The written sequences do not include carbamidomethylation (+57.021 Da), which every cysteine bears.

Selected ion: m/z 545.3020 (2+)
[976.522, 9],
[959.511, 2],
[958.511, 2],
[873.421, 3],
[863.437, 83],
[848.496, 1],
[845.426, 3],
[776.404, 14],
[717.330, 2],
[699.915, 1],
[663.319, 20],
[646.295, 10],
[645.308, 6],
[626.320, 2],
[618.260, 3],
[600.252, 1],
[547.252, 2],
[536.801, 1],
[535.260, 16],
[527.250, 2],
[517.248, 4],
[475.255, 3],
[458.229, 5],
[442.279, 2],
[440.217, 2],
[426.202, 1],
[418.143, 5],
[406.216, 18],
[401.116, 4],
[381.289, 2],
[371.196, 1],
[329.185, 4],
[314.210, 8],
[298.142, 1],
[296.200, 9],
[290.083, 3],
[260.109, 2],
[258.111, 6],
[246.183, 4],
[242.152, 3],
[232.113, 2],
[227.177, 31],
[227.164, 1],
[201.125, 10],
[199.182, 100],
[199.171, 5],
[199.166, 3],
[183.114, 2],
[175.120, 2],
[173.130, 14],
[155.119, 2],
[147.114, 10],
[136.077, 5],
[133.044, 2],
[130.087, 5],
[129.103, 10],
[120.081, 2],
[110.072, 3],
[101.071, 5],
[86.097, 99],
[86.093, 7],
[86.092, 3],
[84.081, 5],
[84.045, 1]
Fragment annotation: 147.114 (y1); 246.183 (y2); 406.216 (y3); 535.260 (y4); 663.319 (y5); 776.404 (y6); 863.437 (y7); 976.522 (y8); 227.177 (b2); 314.210 (b3); 129.103 (y1-H2O); 130.087 (y1-NH3); 517.248 (y4-H2O); 645.308 (y5-H2O); 646.295 (y5-NH3); 845.426 (y7-H2O); 958.511 (y8-H2O); 296.200 (b3-H2O); 199.182 (a2); 173.130 (int LS-CO); 183.114 (int LS-H2O); 201.125 (int LS); 232.113 (int CV-CO); 242.152 (int LQ); 258.111 (int QE); 260.109 (int CV); 290.083 (int EC); 329.185 (int SLQ); 371.196 (int LQE); 418.143 (int QEC); 458.229 (int SLQE); 84.045 (immonium E-H2O); 84.081 (immonium K-NH3); 86.097 (immonium L/I); 101.071 (immonium Q); 133.044 (immonium C(cam)); 959.511 (y8-H2O 13C)
Suggested sequence: LLSLQECVK
Certainty: 99%
Alternatives: n/a
Mods: only the fixed ones
Calculated mass: 1088.5900 Da
Cleavages seen: 8 of 8
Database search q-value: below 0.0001
Order not shown by the fragments: none

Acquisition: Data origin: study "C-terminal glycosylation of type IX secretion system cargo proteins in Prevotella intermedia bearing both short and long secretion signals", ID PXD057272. Sample species: Prevotella intermedia ATCC 25611 = DSM 20706. Digest: trypsin. The instrument used was Orbitrap Fusion Lumos.